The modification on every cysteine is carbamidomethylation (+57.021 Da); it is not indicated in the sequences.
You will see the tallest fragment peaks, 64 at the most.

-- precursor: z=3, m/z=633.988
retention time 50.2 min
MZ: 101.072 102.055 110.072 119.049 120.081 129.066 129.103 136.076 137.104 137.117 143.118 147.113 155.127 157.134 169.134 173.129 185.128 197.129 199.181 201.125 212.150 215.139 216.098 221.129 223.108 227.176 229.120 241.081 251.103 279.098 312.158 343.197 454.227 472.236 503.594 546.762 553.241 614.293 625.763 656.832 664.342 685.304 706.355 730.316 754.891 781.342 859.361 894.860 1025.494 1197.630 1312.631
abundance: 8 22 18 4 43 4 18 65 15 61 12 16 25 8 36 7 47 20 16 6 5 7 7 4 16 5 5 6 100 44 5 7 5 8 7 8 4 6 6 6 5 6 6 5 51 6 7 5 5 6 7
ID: DYIPVDQEELR[Label:13C(6)15N(4)]DYVK[Label:13C(6)15N(2)]
Estimated probability: 0.90
Lower-ranked matches: none found
Mods: a heavy SILAC label on R11 and a heavy SILAC label on K15
Elemental formula: C72[13C]12H128N14[15N]6O29
Theoretical neutral mass: 1898.9381 Da
Matched intensity: 50%
Order not fixed by the main ion series: D1-Y2, Q7-V14
Peak identities:
- 251.103: a2
- 136.076: Y immonium
- 137.117: y1-H2O
- 754.891: y12^2+
- 279.098: b2
- 155.127: y1
- 102.055: E immonium
- 101.072: Q immonium
- 503.594: y12^3+
- 706.355: y11^2+
- 1197.630: y9
- 656.832: y10^2+
- 312.158: internal PVD

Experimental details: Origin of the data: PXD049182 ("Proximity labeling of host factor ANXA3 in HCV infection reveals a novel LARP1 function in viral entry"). Recorded for this sample: organism: Homo sapiens; hepatitis C virus; strain: Huh7.5; material: cell lysate streptavidin pull-down; extract: biotinylated proteins, streptavidin enrichment, in-gel trypsin digest. The peptides result from digestion with trypsin. Instrument used: Q Exactive. Fragmentation used: HCD.